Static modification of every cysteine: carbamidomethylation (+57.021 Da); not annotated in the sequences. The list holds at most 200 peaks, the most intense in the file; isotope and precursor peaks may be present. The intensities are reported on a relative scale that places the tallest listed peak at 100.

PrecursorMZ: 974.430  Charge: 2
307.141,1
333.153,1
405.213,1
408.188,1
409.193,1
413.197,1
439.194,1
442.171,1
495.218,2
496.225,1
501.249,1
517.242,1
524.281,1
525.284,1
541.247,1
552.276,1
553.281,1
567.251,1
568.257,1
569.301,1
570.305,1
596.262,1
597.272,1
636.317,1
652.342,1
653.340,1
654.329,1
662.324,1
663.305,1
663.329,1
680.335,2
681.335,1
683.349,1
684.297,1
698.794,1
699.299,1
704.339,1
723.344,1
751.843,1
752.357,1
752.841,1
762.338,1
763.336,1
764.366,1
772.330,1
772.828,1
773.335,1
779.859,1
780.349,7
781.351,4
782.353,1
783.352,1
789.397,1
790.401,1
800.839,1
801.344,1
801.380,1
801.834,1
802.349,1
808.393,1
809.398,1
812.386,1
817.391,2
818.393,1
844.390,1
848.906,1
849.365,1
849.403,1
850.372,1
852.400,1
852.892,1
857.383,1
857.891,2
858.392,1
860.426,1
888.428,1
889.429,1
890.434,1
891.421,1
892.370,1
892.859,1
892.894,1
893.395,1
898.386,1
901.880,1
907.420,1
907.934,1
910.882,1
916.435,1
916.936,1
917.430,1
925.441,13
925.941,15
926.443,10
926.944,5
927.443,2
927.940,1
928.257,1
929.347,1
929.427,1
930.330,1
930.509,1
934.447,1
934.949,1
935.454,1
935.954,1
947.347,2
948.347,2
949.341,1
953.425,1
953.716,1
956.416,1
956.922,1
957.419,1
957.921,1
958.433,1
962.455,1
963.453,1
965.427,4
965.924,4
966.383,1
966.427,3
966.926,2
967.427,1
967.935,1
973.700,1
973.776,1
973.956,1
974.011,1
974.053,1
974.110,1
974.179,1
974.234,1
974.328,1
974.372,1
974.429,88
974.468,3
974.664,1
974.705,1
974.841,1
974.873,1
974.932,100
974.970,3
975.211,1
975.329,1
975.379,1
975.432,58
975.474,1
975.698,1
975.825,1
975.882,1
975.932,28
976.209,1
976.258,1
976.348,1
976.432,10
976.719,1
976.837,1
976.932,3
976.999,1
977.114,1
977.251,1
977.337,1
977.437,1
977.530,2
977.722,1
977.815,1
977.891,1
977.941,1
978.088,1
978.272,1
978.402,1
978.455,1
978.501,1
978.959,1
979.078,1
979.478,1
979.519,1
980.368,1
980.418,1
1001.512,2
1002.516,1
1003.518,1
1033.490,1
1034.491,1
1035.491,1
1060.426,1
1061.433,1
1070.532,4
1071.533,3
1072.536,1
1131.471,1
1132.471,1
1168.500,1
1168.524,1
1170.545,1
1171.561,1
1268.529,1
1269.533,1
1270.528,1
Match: YALGFQHALS(ph)PSTSTCK
Reliability: 0.99
Not ruled out: -
Mods: phosphorylation on S10 | Theoretical neutral mass: 1946.8598 Da | Share of listed intensity explained: 46% | Backbone bonds with an ion: 14 of 16 | Observed mass: 1946.845 Da | Residues the ladder does not order: P11-S12, C16-K17
Peak labels: 307.141 = y2 | 408.188 = y3 | 495.218 = y4 | 596.262 = y5 | 780.349 = y7 | 947.347 = y8 | 1060.426 = y9 | 1131.471 = y10 | 1268.529 = y11 | 698.794 = y12²⁺ | 772.330 = y13²⁺ | 800.839 = y14²⁺ | 857.383 = y15²⁺ | 892.894 = y16²⁺ | 405.213 = b4 | 552.276 = b5 | 680.335 = b6 | 817.391 = b7 | 888.428 = b8 | 1001.512 = b9 | 1168.524 = b10 | 762.338 = y7-H2O | 849.365 = y8-H3PO4 | 929.347 = y8-H2O | 930.330 = y8-NH3 | 962.455 = y9-H3PO4 | 1033.490 = y10-H3PO4 | 517.242 = y10-H3PO4²⁺ | 1170.545 = y11-H3PO4 | 723.344 = y13-H3PO4²⁺ | 751.843 = y14-H3PO4²⁺ | 808.393 = y15-H3PO4²⁺ | 662.324 = b6-H2O | 663.305 = b6-NH3 | 1070.532 = b10-H3PO4 | 852.400 = b16-H3PO4²⁺ | 892.370 = b16-H2O²⁺ | 892.859 = b16-NH3²⁺ | 524.281 = a5 | 652.342 = a6 | 789.397 = a7 | 925.441 = prec-H3PO4²⁺ | 965.427 = prec-H2O²⁺ | 974.429 = prec²⁺ | 333.153 = int GFQ | 409.193 = y3 iso1 | 496.225 = y4 iso1 | 525.284 = a5 iso1 | 553.281 = b5 iso1 | 653.340 = a6 iso1 | 681.335 = b6 iso1 | 699.299 = y12²⁺ iso1 | 763.336 = y7-H2O iso1 | 772.828 = y13²⁺ iso1 | 773.335 = y13²⁺ iso2 | 781.351 = y7 iso1 | 782.353 = y7 iso2 | 783.352 = y7 iso3 | 790.401 = a7 iso1 | 801.344 = y14²⁺ iso1 | 818.393 = b7 iso1 | 850.372 = y8-H3PO4 iso1 | 857.891 = y15²⁺ iso1 | 858.392 = y15²⁺ iso2 | 889.429 = b8 iso1 | 890.434 = b8 iso2 | 893.395 = y16²⁺ iso1 | 925.941 = prec-H3PO4²⁺ iso1 | 926.443 = prec-H3PO4²⁺ iso2 | 926.944 = prec-H3PO4²⁺ iso3 | 948.347 = y8 iso1 | 963.453 = y9-H3PO4 iso1 | 965.924 = prec-H2O²⁺ iso1 | 966.427 = prec-H2O²⁺ iso2 | 966.926 = prec-H2O²⁺ iso3 | 1002.516 = b9 iso1 | 1003.518 = b9 iso2 | 1061.433 = y9 iso1 | 1071.533 = b10-H3PO4 iso1 | 1072.536 = b10-H3PO4 iso2 | 1132.471 = y10 iso1 | 1269.533 = y11 iso1 | 1270.528 = y11 iso2

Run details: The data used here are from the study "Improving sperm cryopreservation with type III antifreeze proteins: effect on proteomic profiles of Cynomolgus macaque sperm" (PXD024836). Sample conditions: organism: Macaca fascicularis; material: sperm. The protease here was trypsin. Spectra from timsTOF Pro.